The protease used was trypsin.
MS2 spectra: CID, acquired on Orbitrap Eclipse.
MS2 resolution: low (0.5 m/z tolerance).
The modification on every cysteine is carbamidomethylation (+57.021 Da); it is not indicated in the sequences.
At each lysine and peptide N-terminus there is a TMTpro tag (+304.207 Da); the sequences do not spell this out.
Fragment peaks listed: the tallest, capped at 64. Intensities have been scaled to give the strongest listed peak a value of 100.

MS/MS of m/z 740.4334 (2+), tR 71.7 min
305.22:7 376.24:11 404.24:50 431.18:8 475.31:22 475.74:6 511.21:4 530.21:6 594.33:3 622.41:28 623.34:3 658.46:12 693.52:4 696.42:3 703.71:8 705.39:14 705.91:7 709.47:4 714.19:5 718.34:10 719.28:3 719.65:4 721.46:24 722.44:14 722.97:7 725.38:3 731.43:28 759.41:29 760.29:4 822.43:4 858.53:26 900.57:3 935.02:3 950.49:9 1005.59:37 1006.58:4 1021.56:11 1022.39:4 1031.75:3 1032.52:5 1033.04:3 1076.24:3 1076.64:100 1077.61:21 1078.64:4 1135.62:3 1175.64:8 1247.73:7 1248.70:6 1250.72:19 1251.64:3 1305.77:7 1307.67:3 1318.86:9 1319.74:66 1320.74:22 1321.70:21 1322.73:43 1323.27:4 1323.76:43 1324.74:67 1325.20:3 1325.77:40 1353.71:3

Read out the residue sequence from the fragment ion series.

With m/z 740.4334 and charge 2+, the precursor has a neutral mass of 1478.852 Da.

In the y series, reading runs from the C-terminus and begins at water plus a proton (19.018):
y 658.46: +639.44 = an unresolved gap
y 759.41: +100.95 = T
y 858.53: +99.12 = V
y 1005.59: +147.06 = F
y 1076.64: +71.05 = A
Between the last y ion and the whole peptide (MH+): 403.22 = V with the terminal +304.21

Take a proton (1.007) as the start and read the b series from the N-terminus:
b1 404.24: +403.23 = V with the terminal +304.21
b2 475.31: +71.07 = A
b3 622.41: +147.10 = F
b4 721.46: +99.05 = V
b5 822.43: +100.97 = T
b 950.49: +128.06 = a gap that may be Q, or A + G (this step gives no order)
b 1021.56: +71.07 = A
b 1078.64: +57.08 = G
b 1135.62: +56.98 = G
b 1248.70: +113.08 = L/I
b 1305.77: +57.07 = G
Subtracting water and the last b ion from MH+: 156.08 = R

Combined: VAFVT{128.06}AGGLGR. These steps give only the mass of each gap. I and L are not distinguished.

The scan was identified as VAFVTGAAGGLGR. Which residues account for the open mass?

GA weighs 128.059, for the gap of 128.06.
Calculated mass 1478.853 Da; observed 1478.852 Da.

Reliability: 99%
Identified fragments:
658.46 → y8
759.41 → y9
858.53 → y10
1005.59 → y11
1076.64 → y12
404.24 → b1
475.31 → b2
622.41 → b3
721.46 → b4
822.43 → b5
950.49 → b7
1021.56 → b8
1078.64 → b9
1135.62 → b10
1248.70 → b11
1305.77 → b12
376.24 → a1
594.33 → a3
693.52 → a4
731.43 → parent-H2O 2+
623.34 → b3 M+1
722.44 → b4 M+1
760.29 → y9 M+1
1006.58 → y11 M+1
1022.39 → b8 M+1
1077.61 → y12 M+1